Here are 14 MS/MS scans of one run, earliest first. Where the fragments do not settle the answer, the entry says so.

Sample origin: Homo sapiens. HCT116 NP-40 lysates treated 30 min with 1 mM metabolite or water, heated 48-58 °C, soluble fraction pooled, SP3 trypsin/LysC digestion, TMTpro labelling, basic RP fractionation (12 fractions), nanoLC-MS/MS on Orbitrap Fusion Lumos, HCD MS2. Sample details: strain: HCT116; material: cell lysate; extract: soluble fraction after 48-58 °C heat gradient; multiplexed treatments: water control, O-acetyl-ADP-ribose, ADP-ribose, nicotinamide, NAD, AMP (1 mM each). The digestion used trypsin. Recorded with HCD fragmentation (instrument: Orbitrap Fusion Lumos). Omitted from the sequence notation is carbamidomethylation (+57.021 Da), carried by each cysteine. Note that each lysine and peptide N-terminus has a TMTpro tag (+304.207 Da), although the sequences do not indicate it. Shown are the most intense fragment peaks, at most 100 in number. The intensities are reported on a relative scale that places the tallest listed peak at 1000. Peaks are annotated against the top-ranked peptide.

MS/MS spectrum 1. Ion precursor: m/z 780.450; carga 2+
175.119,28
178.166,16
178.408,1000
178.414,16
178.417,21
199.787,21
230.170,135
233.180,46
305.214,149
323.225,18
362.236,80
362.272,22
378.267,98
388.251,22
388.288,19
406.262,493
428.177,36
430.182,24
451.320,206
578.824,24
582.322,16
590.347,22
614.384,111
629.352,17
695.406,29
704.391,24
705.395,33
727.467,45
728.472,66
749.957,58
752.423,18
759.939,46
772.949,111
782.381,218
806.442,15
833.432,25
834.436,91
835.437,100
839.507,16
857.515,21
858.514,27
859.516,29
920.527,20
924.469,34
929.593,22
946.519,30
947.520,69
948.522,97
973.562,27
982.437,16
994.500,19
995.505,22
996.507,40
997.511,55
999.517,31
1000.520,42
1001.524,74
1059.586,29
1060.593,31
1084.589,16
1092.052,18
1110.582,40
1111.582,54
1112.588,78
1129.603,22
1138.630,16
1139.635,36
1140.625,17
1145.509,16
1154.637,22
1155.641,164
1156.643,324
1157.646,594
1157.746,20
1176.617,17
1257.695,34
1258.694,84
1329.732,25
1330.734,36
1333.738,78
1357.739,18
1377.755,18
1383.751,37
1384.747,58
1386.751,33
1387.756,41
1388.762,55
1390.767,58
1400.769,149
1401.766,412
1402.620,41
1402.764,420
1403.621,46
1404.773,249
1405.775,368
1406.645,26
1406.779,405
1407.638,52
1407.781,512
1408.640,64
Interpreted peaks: 451.320: y1 +K; 614.384: y2 +Y; 727.467: y3 +L; 1154.637: y7; 406.262: b1 +T; 590.347: b3 +PS; 704.391: b4 +N; 833.432: b5 +E; 946.519: b6 +L; 378.267: a1; 305.214: intact tag
Top candidate: TPSNELYK (70%) / something unlisted (30%)
Precursor neutral mass: 1558.885 Da

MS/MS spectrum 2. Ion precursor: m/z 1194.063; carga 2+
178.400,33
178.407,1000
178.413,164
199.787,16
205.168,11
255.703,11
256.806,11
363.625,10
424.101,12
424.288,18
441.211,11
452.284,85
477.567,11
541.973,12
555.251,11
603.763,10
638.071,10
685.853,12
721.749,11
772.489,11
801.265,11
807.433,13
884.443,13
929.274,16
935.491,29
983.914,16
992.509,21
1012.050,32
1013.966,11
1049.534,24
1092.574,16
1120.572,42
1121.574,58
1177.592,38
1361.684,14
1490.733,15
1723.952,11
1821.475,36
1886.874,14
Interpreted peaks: 452.284: b1 +F; 807.433: b5; 935.491: b6 +Q; 992.509: b7 +G; 1049.534: b8 +G; 1120.572: b9 +A; 1177.592: b10 +G; 1361.684: b12 +PS; 424.288: a1; 1092.574: a9; 1121.574: b9 iso1
Top candidate: FPSGNQGGAGPSQGSGGGTGGSVY (90%)
Modifications: only the fixed ones | Molecular formula: C94[13C]7H152N28[15N]2O37 | Share of listed intensity explained: 19% | Source protein: Transitional endoplasmic reticulum ATPase (VCP, P55072) | Precursor neutral mass: 2386.111 Da | Cleavage: one end was not made by the enzyme

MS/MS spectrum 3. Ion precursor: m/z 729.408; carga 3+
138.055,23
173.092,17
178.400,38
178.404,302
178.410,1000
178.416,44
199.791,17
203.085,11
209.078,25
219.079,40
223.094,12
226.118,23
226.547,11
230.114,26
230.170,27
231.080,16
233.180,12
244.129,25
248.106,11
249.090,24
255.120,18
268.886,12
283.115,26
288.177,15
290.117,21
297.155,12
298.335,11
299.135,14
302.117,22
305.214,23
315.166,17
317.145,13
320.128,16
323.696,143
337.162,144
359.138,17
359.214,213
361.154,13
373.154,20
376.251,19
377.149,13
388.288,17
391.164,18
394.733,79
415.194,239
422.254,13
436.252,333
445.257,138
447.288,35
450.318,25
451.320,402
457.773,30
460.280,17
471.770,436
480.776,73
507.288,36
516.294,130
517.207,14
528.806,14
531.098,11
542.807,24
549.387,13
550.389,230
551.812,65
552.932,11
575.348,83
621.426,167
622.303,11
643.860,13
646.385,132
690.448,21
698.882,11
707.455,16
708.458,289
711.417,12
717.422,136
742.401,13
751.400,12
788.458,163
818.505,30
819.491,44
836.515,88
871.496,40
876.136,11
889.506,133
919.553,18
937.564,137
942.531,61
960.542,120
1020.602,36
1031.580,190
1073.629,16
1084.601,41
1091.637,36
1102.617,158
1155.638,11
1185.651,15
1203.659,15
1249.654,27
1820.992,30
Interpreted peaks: 451.320: y1 +K; 550.389: y2 +V; 621.426: y3 +A; 708.458: y4 +S; 836.515: y5 +Q; 937.564: y6 +T; 1084.601: y7 +M(+15.99); 542.807: y7^2; 1155.638: y8 +A; 376.251: b1 +A; 447.288: b2 +A; 575.348: b3 +Q; 646.385: b4 +A; 717.422: b5 +A; 788.458: b6 +A; 889.506: b7 +T; 960.542: b8 +A; 1031.580: b9 +A; 1102.617: b10 +A; 1249.654: b11 +M(+15.99); 690.448: y4-H2O; 818.505: y5-H2O; 819.491: y5-NH3; 919.553: y6-H2O; 460.280: y6-H2O^2; 1020.602: y7-CH4SO; 1091.637: y8-CH4SO; 871.496: b7-H2O; 942.531: b8-H2O; 1185.651: b11-CH4SO; 226.118: AAT-H2O internal; 244.129: AAT internal; 290.117: AAM(+15.99) internal; 299.135: TQS-H2O internal; 302.117: AM(+15.99)T-H2O internal; 315.166: AAAT internal; 317.145: TQS internal; 320.128: AM(+15.99)T internal; 359.138: M(+15.99)TQ-H2O internal; 361.154: AAAM(+15.99) internal; 377.149: M(+15.99)TQ internal; 391.164: AAM(+15.99)T internal; 305.214: intact tag
Top candidate: AAQAAATAAAM(+15.99)TQSAVK (99%)
Modifications: oxidation on M11 | Molecular formula: C80[13C]14H162N22[15N]4O30S | Share of listed intensity explained: 43% | Source protein: Muscleblind-like protein 1 (MBNL1, Q9NR56) | Precursor neutral mass: 2185.202 Da | Cleavage: one end was not made by the enzyme

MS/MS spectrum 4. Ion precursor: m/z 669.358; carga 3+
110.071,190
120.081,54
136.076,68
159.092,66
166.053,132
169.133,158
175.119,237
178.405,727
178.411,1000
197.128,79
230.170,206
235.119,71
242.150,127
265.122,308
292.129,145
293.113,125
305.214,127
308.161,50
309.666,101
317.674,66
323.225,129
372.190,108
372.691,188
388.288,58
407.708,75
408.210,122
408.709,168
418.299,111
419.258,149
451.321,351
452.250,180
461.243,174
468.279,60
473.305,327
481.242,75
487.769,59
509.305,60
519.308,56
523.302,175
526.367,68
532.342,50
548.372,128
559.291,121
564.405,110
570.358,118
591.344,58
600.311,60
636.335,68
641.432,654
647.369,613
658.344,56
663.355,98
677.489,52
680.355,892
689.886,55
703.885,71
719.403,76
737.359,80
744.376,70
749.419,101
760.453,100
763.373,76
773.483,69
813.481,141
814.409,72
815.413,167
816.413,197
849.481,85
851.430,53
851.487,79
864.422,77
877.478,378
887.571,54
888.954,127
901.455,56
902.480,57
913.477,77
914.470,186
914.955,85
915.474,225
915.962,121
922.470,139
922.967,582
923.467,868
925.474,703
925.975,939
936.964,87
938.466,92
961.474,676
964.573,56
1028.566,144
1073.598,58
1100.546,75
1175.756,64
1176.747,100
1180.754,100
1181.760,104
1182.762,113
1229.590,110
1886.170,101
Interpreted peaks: 175.119: y1 +R; 600.311: y5; 763.373: y6 +Y; 864.422: y7 +T; 961.474: y8 +P; 481.242: y8^2; 559.291: y9^2 +R; 680.355: y11^2 +IE; 419.258: b1 +N; 532.342: b2 +L; 647.369: b3 +D; 760.453: b4 +I; 523.302: b6^2 +ER; 703.885: b9^2 +PTY; 1100.546: y9-NH3; 1229.590: y10-NH3; 1028.566: b6-NH3; 663.355: prec-H2O^3; 136.076: Imm-Y; 305.214: intact tag
Top candidate: NLDIERPTYTN(-17.03)LNR (35%) / NLDIERPTYTNLN(-17.03)R (35%) / something unlisted (30%)
Precursor neutral mass: 2005.052 Da

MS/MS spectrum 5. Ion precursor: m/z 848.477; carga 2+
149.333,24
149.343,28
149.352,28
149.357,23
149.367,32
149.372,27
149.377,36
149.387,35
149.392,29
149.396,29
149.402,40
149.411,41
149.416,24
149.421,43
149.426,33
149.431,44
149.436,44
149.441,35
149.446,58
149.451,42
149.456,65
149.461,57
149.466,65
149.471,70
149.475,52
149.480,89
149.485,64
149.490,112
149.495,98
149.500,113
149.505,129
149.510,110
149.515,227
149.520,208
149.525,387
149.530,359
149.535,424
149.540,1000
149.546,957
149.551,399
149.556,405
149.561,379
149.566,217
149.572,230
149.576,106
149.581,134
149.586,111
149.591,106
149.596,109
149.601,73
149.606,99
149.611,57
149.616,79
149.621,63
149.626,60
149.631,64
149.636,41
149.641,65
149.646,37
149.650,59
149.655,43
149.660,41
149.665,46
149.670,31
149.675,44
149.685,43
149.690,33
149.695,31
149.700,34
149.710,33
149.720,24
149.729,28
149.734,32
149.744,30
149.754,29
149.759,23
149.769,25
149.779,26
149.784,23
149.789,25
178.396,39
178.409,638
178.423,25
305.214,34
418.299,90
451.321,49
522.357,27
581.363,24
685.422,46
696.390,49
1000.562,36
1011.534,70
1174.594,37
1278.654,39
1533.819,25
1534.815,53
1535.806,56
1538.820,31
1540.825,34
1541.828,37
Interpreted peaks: 451.321: y1 +K; 522.357: y2 +A; 685.422: y3 +Y; 1000.562: y6 +SLD; 1278.654: y8 +YD; 418.299: b1 +I; 581.363: b2 +Y; 696.390: b3 +D; 1011.534: b6 +SLD; 1174.594: b7 +Y; 305.214: intact tag
Top candidate: IYDSLDYAK (55%) / something unlisted (45%)
Precursor neutral mass: 1694.939 Da

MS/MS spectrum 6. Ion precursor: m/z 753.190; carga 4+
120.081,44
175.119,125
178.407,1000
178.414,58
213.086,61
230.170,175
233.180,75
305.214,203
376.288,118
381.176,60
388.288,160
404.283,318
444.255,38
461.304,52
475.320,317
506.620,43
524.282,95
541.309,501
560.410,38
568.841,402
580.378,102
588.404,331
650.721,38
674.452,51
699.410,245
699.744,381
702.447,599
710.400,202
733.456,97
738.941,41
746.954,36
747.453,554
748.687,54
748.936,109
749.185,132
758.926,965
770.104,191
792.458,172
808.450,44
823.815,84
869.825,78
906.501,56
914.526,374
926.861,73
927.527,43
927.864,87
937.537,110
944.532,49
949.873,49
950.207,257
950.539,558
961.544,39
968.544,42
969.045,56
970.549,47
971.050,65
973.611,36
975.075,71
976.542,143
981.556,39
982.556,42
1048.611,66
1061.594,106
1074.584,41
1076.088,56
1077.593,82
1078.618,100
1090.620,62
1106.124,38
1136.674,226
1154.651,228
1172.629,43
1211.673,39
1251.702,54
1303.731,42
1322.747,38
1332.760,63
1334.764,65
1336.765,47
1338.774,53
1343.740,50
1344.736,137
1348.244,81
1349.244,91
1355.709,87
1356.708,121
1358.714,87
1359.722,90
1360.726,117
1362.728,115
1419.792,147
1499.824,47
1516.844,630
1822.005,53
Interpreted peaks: 175.119: y1 +R; 444.255: y4 +PAT; 541.309: y5 +P; 973.611: y6 +K; 1136.674: y7 +Y; 568.841: y7^2; 1251.702: y8 +D; 1322.747: y9 +A; 1419.792: y10 +P; 710.400: y10^2; 1516.844: y11 +P; 758.926: y11^2; 975.075: y12^2 +K; 1048.611: y13^2 +F; 699.410: y13^3; 1106.124: y14^2 +D; 1154.651: y15^2 +P; 770.104: y15^3; 1211.673: y16^2 +N; 1303.731: y18^2 +AL; 404.283: b1 +V; 475.320: b2 +A; 588.404: b3 +L; 702.447: b4 +N; 914.526: b6 +PD; 1061.594: b7 +F; 747.453: b8^2 +K; 937.537: b12^2; 823.815: b14^3 +YK; 524.282: y5-NH3; 1499.824: y11-NH3; 738.941: b8-NH3^2; 376.288: a1; 560.410: a3; 674.452: a4; 748.687: prec-H2O^4; 748.936: prec-NH3^4; 213.086: PD internal; 381.176: PPAD internal; 580.378: FK internal; 792.458: PDFK internal; 808.450: DYKP internal; 976.542: PPADYK internal; 120.081: Imm-F; 305.214: intact tag; 699.744: y13^3 iso1; 749.185: prec-NH3^4 iso1
Top candidate: VALNPDFKPPADYKPPATR (99%)
Modifications: only the fixed ones | Molecular formula: C121[13C]21H224N28[15N]6O36 | Share of listed intensity explained: 64% | Source protein: Splicing factor 1 (SF1, Q15637) | Precursor neutral mass: 3008.731 Da | Cleavage: one end was not made by the enzyme

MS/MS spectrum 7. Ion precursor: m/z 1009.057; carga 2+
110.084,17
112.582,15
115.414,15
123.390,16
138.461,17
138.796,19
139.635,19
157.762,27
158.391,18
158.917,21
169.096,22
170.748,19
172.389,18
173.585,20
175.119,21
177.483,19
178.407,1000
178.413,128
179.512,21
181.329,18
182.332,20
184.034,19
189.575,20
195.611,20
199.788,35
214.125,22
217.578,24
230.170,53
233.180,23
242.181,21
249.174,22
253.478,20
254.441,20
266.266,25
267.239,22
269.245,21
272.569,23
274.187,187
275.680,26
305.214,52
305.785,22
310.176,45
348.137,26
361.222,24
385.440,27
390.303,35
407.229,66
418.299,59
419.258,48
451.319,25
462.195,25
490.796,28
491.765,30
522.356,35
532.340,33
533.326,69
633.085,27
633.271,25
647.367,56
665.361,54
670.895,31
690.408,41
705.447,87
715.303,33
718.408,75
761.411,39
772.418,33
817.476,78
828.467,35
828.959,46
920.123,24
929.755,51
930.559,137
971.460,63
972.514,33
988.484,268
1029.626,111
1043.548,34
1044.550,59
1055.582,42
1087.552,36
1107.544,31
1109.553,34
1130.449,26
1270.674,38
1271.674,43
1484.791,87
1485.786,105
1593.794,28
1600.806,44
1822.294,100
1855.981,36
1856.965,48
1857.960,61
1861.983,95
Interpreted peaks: 175.119: y1 +R; 274.187: y2 +V; 988.484: y9; 1087.552: y10 +V; 1484.791: y14; 418.299: b1 +I; 533.326: b2 +D; 718.408: b4 +GQ; 817.476: b5 +V; 930.559: b6 +L; 1029.626: b7 +V; 971.460: y9-NH3; 390.303: a1; 690.408: a4; 305.214: intact tag; 1485.786: y14 iso1
Top candidate: IDGQVLVPPGYGQDVR (99%)
Modifications: only the fixed ones | Molecular formula: C84[13C]7H146N22[15N]2O27 | Share of listed intensity explained: 28% | Source protein: Multifunctional protein CAD (CAD, P27708) | Precursor neutral mass: 2016.099 Da | Cleavage: one end was not made by the enzyme

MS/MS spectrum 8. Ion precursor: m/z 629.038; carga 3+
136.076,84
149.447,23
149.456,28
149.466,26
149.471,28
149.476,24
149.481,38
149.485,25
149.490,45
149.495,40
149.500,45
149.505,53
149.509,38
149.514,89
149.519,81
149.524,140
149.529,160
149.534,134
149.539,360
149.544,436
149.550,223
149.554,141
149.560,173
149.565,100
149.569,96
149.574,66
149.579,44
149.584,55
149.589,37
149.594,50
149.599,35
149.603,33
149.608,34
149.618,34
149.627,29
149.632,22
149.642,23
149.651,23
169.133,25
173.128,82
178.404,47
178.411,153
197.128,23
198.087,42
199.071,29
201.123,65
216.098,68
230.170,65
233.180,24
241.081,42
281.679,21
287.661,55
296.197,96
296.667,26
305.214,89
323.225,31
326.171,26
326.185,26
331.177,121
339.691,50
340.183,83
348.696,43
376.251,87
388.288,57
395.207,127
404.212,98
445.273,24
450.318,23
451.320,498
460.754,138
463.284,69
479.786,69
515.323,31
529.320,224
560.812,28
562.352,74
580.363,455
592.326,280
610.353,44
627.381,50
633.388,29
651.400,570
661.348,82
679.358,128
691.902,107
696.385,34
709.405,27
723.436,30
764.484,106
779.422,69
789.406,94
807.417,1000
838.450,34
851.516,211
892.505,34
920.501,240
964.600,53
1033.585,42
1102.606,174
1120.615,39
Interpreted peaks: 451.320: y1 +K; 580.363: y2 +E; 651.400: y3 +A; 764.484: y4 +I; 851.516: y5 +S; 964.600: y6 +L; 376.251: b1 +A; 463.284: b2 +S; 592.326: b3 +E; 679.358: b4 +S; 807.417: b5 +Q; 920.501: b6 +I; 1033.585: b7 +L; 1120.615: b8 +S; 562.352: y2-H2O; 281.679: y2-H2O^2; 633.388: y3-H2O; 445.273: b2-H2O; 661.348: b4-H2O; 789.406: b5-H2O; 1102.606: b8-H2O; 779.422: a5; 892.505: a6; 173.128: LS-CO internal; 198.087: SQ-H2O internal; 201.123: LS internal; 216.098: SQ internal; 305.214: intact tag
Top candidate: ASESQILSIAEK via the M+1 peak (99%)
Modifications: only the fixed ones | Molecular formula: C70[13C]14H144N16[15N]4O27 | Share of listed intensity explained: 48% | Source protein: Transport and Golgi organization protein 1 homolog (MIA3, Q5JRA6) | Precursor neutral mass: 1884.092 Da (M+1 peak)

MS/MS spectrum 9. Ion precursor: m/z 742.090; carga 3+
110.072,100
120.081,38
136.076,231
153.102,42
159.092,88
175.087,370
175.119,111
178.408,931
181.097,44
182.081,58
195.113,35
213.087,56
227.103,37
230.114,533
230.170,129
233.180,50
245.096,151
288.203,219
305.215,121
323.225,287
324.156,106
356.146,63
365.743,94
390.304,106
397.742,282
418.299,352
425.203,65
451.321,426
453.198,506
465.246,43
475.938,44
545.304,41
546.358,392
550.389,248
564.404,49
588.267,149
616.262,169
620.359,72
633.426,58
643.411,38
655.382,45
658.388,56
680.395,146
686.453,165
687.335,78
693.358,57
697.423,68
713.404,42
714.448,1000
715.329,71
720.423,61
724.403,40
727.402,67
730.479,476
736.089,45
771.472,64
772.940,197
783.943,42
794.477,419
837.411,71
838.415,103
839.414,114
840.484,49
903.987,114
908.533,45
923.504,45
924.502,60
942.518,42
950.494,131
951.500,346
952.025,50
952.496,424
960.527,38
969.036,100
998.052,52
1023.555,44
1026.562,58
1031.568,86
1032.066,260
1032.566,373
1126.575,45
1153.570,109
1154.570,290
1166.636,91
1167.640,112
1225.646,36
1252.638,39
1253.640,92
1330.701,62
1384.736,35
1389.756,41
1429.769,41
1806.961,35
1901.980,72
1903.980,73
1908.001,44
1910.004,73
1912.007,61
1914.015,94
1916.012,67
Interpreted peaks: 451.321: y1 +K; 550.389: y2 +V; 697.423: y3 +M(+15.99); 794.477: y4 +P; 397.742: y4^2; 418.299: b1 +I; 546.358: b2 +Q; 643.411: b3 +P; 714.448: b4 +A; 1166.636: b8; 633.426: y3-CH4SO; 680.395: y3-NH3; 730.479: y4-CH4SO; 365.743: y4-CH4SO^2; 1167.640: y7-H2O; 390.304: a1; 686.453: a4; 324.156: PPE internal; 356.146: PEE internal; 453.198: PPEE internal; 616.262: PPEEY internal; 715.329: PPEEYV internal; 136.076: Imm-Y; 305.215: intact tag
Top candidate: IQPAPPEEYVPM(+15.99)VK via the M+2 peak (99%)
Modifications: oxidation on M12 | Molecular formula: C90[13C]14H166N18[15N]4O28S | Share of listed intensity explained: 40% | Source protein: Focal adhesion kinase 1 (PTK2, Q05397) | Precursor neutral mass: 2223.248 Da (M+2 peak)

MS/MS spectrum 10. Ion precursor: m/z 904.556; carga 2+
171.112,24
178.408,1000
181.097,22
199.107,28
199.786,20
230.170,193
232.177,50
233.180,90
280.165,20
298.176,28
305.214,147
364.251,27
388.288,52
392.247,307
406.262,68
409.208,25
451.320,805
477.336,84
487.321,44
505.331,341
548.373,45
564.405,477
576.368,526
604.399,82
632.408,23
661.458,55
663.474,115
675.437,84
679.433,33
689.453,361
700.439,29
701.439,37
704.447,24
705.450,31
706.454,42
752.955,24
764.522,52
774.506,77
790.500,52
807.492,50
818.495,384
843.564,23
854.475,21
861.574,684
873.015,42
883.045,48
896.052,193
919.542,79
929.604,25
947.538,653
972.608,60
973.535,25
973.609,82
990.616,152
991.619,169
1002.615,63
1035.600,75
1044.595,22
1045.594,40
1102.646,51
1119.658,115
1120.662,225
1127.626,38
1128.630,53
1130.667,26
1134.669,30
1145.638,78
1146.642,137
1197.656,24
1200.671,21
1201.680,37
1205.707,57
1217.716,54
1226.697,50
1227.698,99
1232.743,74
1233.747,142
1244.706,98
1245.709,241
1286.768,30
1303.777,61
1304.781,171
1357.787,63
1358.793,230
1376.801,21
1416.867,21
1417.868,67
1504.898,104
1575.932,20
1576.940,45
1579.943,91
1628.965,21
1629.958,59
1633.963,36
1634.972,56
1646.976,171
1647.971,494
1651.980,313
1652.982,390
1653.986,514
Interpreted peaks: 451.320: y1 +K; 564.405: y2 +I; 663.474: y3 +V; 764.522: y4 +T; 861.574: y5 +P; 990.616: y6 +E; 1119.658: y7 +E; 1232.743: y8 +L; 1303.777: y9 +A; 1416.867: y10 +L; 392.247: b1 +S; 505.331: b2 +L; 576.368: b3 +A; 689.453: b4 +L; 818.495: b5 +E; 947.538: b6 +E; 1044.595: b7 +P; 1145.638: b8 +T; 1244.706: b9 +V; 1357.787: b10 +I; 843.564: y5-H2O; 972.608: y6-H2O; 487.321: b2-H2O; 1127.626: b8-H2O; 1226.697: b9-H2O; 364.251: a1; 477.336: a2; 548.373: a3; 661.458: a4; 790.500: a5; 919.542: a6; 171.112: PT-CO internal; 181.097: PT-H2O internal; 199.107: PT internal; 280.165: PTV-H2O internal; 298.176: PTV internal; 305.214: intact tag; 991.619: y6 iso1; 1128.630: b8-H2O iso1
Top candidate: SLALEEPTVIK (99%)
Modifications: only the fixed ones | Molecular formula: C70[13C]14H144N14[15N]4O24 | Share of listed intensity explained: 49% | Source protein: Sorting nexin-5 (SNX5, Q9Y5X3) | Precursor neutral mass: 1807.097 Da | Cleavage: one end was not made by the enzyme

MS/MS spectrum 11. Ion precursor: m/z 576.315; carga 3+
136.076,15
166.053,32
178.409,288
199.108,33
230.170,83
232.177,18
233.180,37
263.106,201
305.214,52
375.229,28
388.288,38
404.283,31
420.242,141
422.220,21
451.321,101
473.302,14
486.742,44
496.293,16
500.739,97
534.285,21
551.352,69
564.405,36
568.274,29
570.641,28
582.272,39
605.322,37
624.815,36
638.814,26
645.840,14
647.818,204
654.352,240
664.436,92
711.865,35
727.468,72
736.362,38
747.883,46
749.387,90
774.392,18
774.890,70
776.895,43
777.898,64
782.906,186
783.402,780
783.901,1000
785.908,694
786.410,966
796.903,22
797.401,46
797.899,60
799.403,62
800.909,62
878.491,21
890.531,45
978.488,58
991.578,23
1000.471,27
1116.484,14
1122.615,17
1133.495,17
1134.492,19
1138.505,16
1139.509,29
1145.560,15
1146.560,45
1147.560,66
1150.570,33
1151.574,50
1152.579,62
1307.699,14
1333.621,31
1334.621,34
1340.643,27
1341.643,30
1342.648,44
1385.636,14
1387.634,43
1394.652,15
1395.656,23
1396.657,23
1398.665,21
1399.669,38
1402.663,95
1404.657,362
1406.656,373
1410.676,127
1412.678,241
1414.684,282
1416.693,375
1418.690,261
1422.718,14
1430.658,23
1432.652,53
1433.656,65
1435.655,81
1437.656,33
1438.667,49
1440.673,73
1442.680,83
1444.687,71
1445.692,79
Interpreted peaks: 451.321: y1 +K; 564.405: y2 +L; 727.468: y3 +Y; 878.491: y4 +E(+21.98); 991.578: y5 +L; 496.293: y5^2; 1122.615: y6 +M; 1307.699: y8 +NA; 654.352: y8^2; 420.242: b1 +D; 534.285: b2 +N; 605.322: b3 +A; 736.362: b4 +M; 1000.471: b6 +LE(+21.98); 645.840: y8-NH3^2; 570.641: prec-NH3^3; 136.076: Imm-Y; 305.214: intact tag
Top candidate: DNAMLEYLK, carrying a sodium ion in place of a proton (+21.982 Da) at an undetermined site (40%) / something unlisted (60%)
Precursor neutral mass: 1725.923 Da

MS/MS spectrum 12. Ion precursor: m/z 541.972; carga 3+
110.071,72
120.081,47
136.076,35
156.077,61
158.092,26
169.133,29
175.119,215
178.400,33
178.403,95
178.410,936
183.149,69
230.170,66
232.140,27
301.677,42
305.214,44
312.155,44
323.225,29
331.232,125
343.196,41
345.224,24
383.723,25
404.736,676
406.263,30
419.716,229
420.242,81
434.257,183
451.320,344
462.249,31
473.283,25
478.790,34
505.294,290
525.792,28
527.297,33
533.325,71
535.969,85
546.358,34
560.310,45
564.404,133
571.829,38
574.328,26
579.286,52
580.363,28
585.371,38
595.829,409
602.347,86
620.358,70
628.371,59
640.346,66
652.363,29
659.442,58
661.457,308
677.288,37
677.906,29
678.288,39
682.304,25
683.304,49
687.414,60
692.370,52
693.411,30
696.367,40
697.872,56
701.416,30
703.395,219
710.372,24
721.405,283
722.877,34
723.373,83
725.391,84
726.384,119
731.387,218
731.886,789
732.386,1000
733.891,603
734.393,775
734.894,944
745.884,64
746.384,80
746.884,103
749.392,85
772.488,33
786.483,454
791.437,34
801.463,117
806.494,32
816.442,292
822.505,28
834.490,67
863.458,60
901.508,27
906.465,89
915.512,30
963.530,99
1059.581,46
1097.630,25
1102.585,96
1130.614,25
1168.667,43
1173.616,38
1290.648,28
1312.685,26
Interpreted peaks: 175.119: y1 +R; 232.140: y2 +G; 345.224: y3 +I; 473.283: y4 +Q; 574.328: y5 +T; 687.414: y6 +L; 786.483: y7 +V; 462.249: y8^2 +D(+21.98); 560.310: y10^2 +PV; 595.829: y11^2 +A; 434.257: b1 +E; 505.294: b2 +A; 602.347: b3 +P; 701.416: b4 +V; 158.092: y1-NH3; 906.465: y8-NH3; 1102.585: y10-NH3; 1173.616: y11-NH3; 406.263: a1; 535.969: prec-H2O^3; 305.214: intact tag
Top candidate: EAPVDVLTQIGR and a sodium ion in place of a proton (+21.982 Da), position not fixed by the fragments (90%)
Source protein: Voltage-gated monoatomic cation channel TMEM109 (TMEM109, Q9BVC6) | Precursor neutral mass: 1622.894 Da

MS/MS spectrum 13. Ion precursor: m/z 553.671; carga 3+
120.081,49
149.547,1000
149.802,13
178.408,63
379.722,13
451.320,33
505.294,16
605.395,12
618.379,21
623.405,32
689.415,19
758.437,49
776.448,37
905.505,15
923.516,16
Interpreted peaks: 451.320: y1 +K; 623.405: y3 +AT; 505.294: b2 +AE; 618.379: b3 +L; 689.415: b4 +A; 776.448: b5 +S; 923.516: b6 +F; 605.395: y3-H2O; 758.437: b5-H2O; 905.505: b6-H2O; 120.081: Imm-F
Top candidate: AELASFLATK (99%)
Modifications: only the fixed ones | Molecular formula: C64[13C]14H129N13[15N]4O21 | Share of listed intensity explained: 22% | Source protein: Phosphopentomutase (PGM2, Q96G03) | Precursor neutral mass: 1657.991 Da | Cleavage: one end was not made by the enzyme

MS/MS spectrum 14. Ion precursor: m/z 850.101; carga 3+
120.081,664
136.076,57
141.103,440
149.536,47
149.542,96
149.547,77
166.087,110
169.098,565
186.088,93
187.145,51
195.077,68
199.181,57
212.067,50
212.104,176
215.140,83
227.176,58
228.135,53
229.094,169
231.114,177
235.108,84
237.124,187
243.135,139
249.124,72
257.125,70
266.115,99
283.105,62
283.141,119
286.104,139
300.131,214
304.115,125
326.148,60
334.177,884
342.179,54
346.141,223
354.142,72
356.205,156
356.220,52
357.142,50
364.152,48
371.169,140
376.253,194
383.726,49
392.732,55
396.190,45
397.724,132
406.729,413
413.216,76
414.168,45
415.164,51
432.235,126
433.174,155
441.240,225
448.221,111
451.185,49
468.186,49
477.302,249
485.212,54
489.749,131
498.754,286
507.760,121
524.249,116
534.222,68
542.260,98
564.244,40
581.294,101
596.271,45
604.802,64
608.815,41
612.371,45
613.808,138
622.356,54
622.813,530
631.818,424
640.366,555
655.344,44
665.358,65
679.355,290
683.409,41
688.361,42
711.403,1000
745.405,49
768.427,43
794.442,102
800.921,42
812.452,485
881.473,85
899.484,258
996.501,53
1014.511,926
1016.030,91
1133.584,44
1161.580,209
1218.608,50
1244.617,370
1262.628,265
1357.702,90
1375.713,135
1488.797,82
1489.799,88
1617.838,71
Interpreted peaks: 166.087: y1 +F; 237.124: y2 +A; 334.177: y3 +P; 448.221: y4 +N; 376.253: b1 +A; 477.302: b2 +T; 640.366: b3 +Y; 711.403: b4 +A; 812.452: b5 +T; 899.484: b6 +S; 1014.511: b7 +D; 1161.580: b8 +F; 1262.628: b9 +T; 1375.713: b10 +L; 1488.797: b11 +L; 1617.838: b12 +E; 622.356: b3-H2O; 794.442: b5-H2O; 881.473: b6-H2O; 996.501: b7-H2O; 1244.617: b9-H2O; 1357.702: b10-H2O; 612.371: a3; 683.409: a4; 1133.584: a8; 141.103: PA-CO internal; 169.098: PA internal; 186.088: NA internal; 187.145: TL-CO internal; 199.181: LL-CO internal; 212.104: NP internal; 215.140: TL internal; 227.176: LL internal; 228.135: LN internal; 229.094: NN internal; 231.114: FT-H2O internal; 235.108: YA internal; 243.135: LE internal; 249.124: FT internal; 257.125: NAA internal; 283.141: ANP internal; 286.104: TSD-H2O internal; 300.131: NNA internal; 304.115: TSD internal; 342.179: LNN internal; 346.141: DFT-H2O internal; 356.220: LLE internal; 364.152: DFT internal; 371.169: NNAA internal; 413.216: LNNA internal; 451.185: TSDF internal; 120.081: Imm-F; 136.076: Imm-Y; 1489.799: b11 iso1
Top candidate: ATYATSDFTLLELNNAANPAF (99%)
Modifications: only the fixed ones | Molecular formula: C109[13C]7H175N25[15N]2O37 | Share of listed intensity explained: 68% | Source protein: Protease 1 (P15636) | Precursor neutral mass: 2547.281 Da | Cleavage: one end was not made by the enzyme